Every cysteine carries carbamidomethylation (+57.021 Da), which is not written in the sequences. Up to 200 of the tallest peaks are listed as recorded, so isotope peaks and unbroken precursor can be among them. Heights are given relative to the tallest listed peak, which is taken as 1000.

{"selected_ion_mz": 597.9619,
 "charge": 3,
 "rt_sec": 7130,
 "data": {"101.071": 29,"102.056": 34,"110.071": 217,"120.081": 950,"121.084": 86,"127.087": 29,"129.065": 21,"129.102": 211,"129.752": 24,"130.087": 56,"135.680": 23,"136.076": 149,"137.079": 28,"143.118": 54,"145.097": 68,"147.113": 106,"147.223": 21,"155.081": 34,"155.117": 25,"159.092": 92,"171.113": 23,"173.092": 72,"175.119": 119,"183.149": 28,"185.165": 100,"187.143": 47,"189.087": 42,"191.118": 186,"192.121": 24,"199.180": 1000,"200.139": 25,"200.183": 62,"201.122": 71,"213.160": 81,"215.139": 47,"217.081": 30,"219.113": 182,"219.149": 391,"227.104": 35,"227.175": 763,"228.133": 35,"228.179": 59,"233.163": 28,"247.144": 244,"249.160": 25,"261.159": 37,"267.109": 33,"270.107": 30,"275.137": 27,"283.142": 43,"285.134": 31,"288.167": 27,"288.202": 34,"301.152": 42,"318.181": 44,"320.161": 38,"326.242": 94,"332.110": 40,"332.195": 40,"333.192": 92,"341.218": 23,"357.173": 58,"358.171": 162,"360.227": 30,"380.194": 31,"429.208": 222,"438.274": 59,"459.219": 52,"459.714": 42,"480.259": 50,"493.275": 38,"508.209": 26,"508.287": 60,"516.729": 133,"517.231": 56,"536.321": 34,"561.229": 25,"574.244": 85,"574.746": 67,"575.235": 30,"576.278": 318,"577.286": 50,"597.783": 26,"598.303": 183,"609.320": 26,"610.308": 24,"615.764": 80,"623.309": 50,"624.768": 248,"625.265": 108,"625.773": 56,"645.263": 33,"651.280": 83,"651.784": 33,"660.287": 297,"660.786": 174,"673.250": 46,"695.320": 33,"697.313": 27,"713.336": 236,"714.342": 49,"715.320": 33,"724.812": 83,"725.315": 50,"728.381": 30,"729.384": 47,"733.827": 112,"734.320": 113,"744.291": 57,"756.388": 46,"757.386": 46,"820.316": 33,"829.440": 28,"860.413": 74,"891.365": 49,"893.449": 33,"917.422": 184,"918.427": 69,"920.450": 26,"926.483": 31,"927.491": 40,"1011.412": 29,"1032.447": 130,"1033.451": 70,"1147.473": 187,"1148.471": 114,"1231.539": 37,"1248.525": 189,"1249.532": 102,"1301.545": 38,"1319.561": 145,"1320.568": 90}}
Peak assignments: y1 +K 147.113, y3 +D[Dehydrated]G 301.152, y4 +G 358.171, y5 +A 429.208, y6 +F 576.278, y7 +H 713.336, y7^2 357.173, y8 +F 860.413, y9 +G 917.422, y9^2 459.219, y10 +D 1032.447, y10^2 516.729, y11 +D 1147.473, y11^2 574.244, y12 +T 1248.525, y12^2 624.768, y13 +A 1319.561, y13^2 660.287, y14^2 +F 733.827, b2 +LL 227.175, b3 +V 326.242, y1-18 129.102, y1-17 130.087, y3-18 283.142, y7-18 695.320, y10-17^2 508.209, y12-18^2 615.764, y13-18 1301.545, y13-18^2 651.280, y14-18^2 724.812, a2 199.180, internal-AG-28 101.071, internal-AG 129.065, internal-AT-28 145.097, internal-AT-18 155.081, internal-AT 173.092, internal-LV-28 185.165, internal-TD-28 189.087, internal-FA-28 191.118, internal-LV 213.160, internal-TD 217.081, internal-FA 219.113, internal-VF-28 219.149, internal-VF 247.144, internal-FH 285.134, internal-VFA 318.181, internal-FAT 320.161, internal-TDD 332.110, internal-LVF 360.227, immonium H 110.071, immonium F 120.081, immonium F+i 121.084, internal-FA-28+i 192.121, a2+i 200.183, b2+i 228.179, y10^2+i 517.231, y11^2+i 574.746, y6+i 577.286, y12^2+i 625.265, y13-18^2+i 651.784, y13^2+i 660.786, y7+i 714.342, y14-18^2+i 725.315, y9+i 918.427, y10+i 1033.451, y11+i 1148.471, y12+i 1249.532, y13+i 1320.568
Proposed peptide: LLVFATDDGFHFAGD[Dehydrated]GK
How sure: 0.85
Other possibilities: nothing close
Mods: dehydration on D15
Elemental formula: C84H118N20O24
Monoisotopic mass: 1790.8628 Da
Matched intensity: 77%
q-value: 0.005
Species: Mus musculus
Residues whose order the peaks leave open: D15-G16

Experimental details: Sample organism: Mus musculus. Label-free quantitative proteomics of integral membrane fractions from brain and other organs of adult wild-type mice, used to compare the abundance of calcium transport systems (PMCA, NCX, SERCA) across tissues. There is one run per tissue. Conditions of this sample: genotype: wild type; material: spleen; extract: integral membrane fraction (carbonate-extracted); time: adult. Cleavage enzyme: trypsin.